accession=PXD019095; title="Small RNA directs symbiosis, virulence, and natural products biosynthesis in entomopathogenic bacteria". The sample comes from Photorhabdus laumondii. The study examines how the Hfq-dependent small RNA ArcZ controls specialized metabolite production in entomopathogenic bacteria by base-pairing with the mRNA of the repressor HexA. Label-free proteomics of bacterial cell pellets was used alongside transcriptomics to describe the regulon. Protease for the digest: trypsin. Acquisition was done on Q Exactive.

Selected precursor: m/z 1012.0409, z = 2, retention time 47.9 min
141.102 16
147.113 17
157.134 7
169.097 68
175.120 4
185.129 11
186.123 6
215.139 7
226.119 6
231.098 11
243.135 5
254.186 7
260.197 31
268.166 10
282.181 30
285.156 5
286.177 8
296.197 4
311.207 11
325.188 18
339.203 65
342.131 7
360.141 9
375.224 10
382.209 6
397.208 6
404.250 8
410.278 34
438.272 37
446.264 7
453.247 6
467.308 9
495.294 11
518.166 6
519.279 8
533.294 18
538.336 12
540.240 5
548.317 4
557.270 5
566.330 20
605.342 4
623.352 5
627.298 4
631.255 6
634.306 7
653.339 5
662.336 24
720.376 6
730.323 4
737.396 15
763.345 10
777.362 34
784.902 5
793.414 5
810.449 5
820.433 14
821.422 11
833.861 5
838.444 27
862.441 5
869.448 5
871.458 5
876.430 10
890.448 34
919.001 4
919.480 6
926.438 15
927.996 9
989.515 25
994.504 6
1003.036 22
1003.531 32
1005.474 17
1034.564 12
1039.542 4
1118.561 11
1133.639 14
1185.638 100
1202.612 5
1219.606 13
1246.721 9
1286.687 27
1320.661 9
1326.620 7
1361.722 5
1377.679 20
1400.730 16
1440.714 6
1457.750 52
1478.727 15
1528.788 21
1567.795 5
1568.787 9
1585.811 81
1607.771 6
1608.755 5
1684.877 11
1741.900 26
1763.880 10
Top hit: PAIGVGAGNTPVVIDESADIK
Posterior probability: 99%
Modifications: none
Elemental formula: C88H147N23O31
Calculated mass: 2022.0633 Da
Precursor mass error: +1.9 ppm
Cleavages seen: 18 of 20
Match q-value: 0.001
Order taken from the database: P1-A2, P11-V12
What each peak is: 141.102: a2, 147.113: y1, 157.134: int(AI-CO), 169.097: b2, 185.129: int(AI), 254.186: a3, 260.197: y2, 282.181: b3, 285.156: int(GVGA), 296.197: int(PVV), 311.207: a4, 339.203: b4, 375.224: y3, 410.278: a5, 438.272: b5, 446.264: y4, 495.294: b6, 533.294: y5, 538.336: a7, 548.317: b7-H2O, 566.330: b7, 605.342: b8-H2O, 623.352: b8, 662.336: y6, 720.376: b9-NH3, 737.396: b9, 777.362: y7, 784.902: y16-NH3²⁺, 793.414: y16²⁺, 810.449: a10, 820.433: b10-H2O, 821.422: b10-NH3, 838.444: b10, 862.441: y18-H2O²⁺, 871.458: y18²⁺, 890.448: y8, 919.480: y19-NH3²⁺, 927.996: y19²⁺, 989.515: y9, 1003.036: precursor-H2O²⁺, 1003.531: precursor-NH3²⁺, 1034.564: b12, 1133.639: b13, 1185.638: y11, 1246.721: b14, 1286.687: y12, 1400.730: y13, 1440.714: y14-NH3, 1457.750: y14, 1528.788: y15, 1567.795: y16-H2O, 1568.787: y16-NH3, 1585.811: y16, 1684.877: y17, 1741.900: y18, 1763.880: b19